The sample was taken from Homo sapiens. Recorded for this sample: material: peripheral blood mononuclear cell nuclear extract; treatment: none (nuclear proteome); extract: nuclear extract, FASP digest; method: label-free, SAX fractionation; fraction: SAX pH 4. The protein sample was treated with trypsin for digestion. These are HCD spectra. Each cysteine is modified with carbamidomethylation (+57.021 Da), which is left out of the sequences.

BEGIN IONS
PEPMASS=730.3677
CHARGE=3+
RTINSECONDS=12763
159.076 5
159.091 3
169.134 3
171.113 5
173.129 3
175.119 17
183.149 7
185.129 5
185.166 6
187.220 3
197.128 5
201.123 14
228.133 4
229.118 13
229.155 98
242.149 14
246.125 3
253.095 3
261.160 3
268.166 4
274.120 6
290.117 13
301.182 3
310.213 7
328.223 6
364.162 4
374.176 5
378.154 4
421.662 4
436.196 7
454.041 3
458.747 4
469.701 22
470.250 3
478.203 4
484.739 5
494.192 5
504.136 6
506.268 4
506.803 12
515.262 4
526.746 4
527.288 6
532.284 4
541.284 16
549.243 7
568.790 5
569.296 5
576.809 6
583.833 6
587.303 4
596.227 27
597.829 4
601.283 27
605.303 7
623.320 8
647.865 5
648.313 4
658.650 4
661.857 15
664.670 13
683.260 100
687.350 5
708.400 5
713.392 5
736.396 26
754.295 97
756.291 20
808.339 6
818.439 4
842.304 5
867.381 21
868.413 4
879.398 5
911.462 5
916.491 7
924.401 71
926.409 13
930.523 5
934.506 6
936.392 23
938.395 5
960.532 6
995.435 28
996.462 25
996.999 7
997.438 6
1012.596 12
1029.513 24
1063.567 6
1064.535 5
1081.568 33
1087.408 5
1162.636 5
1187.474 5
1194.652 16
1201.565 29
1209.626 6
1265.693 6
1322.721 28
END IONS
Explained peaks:
175.119,y1
436.196,y3
596.227,y4
683.260,y5
754.295,y6
867.381,y7
924.401,y8
995.435,y9
171.113,b2
623.320,b6
736.396,b7
934.506,b9
1081.568,b10
541.284,b10++
1194.652,b11
597.829,b11++
1265.693,b12
1322.721,b13
661.857,b13++
1029.513,y19-H2O++
605.303,b6-H2O
916.491,b9-H2O
458.747,b9-H2O++
1063.567,b10-H2O
532.284,b10-H2O++
708.400,a7
159.076,int AS
173.129,int LS-CO
185.129,int LA
201.123,int LS
242.149,int LAG
253.095,int DH
261.160,int FL
Peptide: LGLSDHLPTFLAGLASCTCR (confidence 99%)
Modified residues: only the fixed ones
Chemical formula: C94H153N27O29S2
Protein: Protein NLRC5 (NLRC5, Q86WI3)
Organism: Homo sapiens
Measured neutral mass: 2188.081 Da